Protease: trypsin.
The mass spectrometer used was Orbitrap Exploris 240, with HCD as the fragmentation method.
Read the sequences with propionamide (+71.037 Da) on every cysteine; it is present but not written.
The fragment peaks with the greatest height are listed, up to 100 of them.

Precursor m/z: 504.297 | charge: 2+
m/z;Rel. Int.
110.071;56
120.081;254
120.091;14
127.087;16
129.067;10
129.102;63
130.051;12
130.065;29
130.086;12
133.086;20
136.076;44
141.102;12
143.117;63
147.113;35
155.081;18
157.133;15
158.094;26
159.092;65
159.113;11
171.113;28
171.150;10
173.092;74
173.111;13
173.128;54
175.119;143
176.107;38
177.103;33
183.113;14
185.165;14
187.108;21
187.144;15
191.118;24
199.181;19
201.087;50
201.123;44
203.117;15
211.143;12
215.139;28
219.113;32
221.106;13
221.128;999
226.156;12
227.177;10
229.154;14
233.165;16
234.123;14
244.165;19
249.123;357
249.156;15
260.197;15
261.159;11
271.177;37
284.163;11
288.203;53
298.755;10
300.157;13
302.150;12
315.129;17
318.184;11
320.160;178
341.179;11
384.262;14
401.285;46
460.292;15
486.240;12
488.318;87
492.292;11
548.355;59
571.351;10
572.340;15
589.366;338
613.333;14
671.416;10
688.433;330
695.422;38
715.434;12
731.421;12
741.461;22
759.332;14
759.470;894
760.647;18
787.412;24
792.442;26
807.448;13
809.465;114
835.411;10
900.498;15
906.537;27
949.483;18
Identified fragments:
175.12: y(1)
288.20: y(2)
401.29: y(3)
488.32: y(4)
589.37: y(5)
688.43: y(6)
759.47: y(7)
906.54: y(8)
249.12: b(2)
320.16: b(3)
158.09: y(1)-NH3
271.18: y(2)-NH3
384.26: y(3)-NH3
571.35: y(5)-H2O
572.34: y(5)-NH3
741.46: y(7)-H2O
302.15: b(3)-H2O
221.13: a(2)
143.12: int AV-CO
171.11: int AV
173.13: int VT-CO
183.11: int VT-H2O
191.12: int FA-CO
201.12: int VT
219.11: int FA
120.08: Imm-F
Best hit: TFAVTSLLR
Reliability: very high, 99%
PTMs: none; Molecular formula: C46H78N12O13; Bond coverage: 8 of 8; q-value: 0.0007